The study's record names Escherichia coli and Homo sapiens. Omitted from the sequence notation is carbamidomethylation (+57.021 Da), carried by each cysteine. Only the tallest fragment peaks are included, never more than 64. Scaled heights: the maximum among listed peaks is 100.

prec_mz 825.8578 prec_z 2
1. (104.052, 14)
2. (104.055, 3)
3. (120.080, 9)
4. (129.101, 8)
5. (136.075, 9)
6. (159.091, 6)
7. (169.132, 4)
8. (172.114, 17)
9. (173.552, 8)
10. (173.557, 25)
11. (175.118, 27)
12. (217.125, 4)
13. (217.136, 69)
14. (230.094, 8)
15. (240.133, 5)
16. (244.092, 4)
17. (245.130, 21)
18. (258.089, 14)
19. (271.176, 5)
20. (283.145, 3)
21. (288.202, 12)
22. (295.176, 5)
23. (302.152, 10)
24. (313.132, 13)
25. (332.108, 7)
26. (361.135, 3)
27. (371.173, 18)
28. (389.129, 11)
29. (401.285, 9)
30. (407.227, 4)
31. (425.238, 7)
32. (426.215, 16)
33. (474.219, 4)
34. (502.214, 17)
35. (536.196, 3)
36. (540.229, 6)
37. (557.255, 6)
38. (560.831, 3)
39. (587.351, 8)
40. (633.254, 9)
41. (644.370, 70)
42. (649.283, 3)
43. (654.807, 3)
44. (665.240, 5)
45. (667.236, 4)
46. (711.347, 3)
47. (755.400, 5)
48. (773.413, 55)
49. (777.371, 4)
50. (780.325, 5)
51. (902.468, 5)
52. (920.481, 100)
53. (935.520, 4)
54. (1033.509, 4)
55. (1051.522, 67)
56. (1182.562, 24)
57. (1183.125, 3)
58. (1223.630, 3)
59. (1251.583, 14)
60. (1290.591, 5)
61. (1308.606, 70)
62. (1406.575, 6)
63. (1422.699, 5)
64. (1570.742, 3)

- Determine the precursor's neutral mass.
  Applying (m/z − 1.00728) × 2 yields 1649.701 Da.

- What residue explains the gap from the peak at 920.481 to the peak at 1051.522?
  The gap equals 131.041 and corresponds to methionine (M), which has a residue mass of 131.040.

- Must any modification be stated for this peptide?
  Yes. What should be reported: phosphorylation on S4.

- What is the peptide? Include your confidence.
  MLGS[Phospho]MMFEGGEIIR
Confidence: 99%
Alternatives: none

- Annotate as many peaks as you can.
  [(175.118, "y1"), (288.202, "y2"), (401.285, "y3"), (587.351, "y5"), (644.370, "y6"), (773.413, "y7"), (920.481, "y8"), (1051.522, "y9"), (1182.562, "y10"), (1406.575, "y12"), (245.130, "b2"), (302.152, "b3"), (271.176, "y2-NH3"), (755.400, "y7-H2O"), (902.468, "y8-H2O"), (1033.509, "y9-H2O"), (1251.583, "y11-H3PO4"), (1308.606, "y12-H3PO4"), (654.807, "y12-H3PO4++"), (711.347, "y13-H3PO4++"), (371.173, "b4-H3PO4"), (502.214, "b5-H3PO4"), (633.254, "b6-H3PO4"), (780.325, "b7-H3PO4"), (217.136, "a2"), (244.092, "internal EGG"), (104.052, "immonium M"), (120.080, "immonium F")]

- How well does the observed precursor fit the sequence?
  We calculate m/z 825.8581, so the error is -0.4 ppm.

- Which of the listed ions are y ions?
  y1, y2, y3, y5, y6, y7, y8, y9, y10 and y12.